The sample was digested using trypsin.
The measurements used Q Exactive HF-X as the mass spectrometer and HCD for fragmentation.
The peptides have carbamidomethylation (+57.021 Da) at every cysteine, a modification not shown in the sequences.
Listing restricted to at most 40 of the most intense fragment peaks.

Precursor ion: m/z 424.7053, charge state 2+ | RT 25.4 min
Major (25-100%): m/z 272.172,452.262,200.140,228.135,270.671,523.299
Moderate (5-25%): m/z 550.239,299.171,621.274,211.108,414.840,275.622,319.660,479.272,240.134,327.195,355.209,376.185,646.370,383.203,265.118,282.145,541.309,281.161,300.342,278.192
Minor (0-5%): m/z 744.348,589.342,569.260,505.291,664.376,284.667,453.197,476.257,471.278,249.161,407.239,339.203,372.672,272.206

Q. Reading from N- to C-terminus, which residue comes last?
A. The residue is arginine (R).

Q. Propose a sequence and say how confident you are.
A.
  NLAPT[Phospho]PR, confident, 98%

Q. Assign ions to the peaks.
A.
a(2): 200.14
b(2)-NH3: 211.11
b(2): 228.14
y(2): 272.17
y(4) 2+: 275.62
b(3)-H2O: 281.16
b(3)-NH3: 282.15
b(3): 299.17
y(3)-H3PO4: 355.21
y(4)-H3PO4: 452.26
y(5)-H3PO4: 523.30
y(4): 550.24
y(5): 621.27

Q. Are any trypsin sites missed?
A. No.

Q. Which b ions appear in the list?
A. b2 and b3.

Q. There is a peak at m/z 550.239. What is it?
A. m/z 550.239 = y(4); the last 4 residues (PTPR), charge 1+.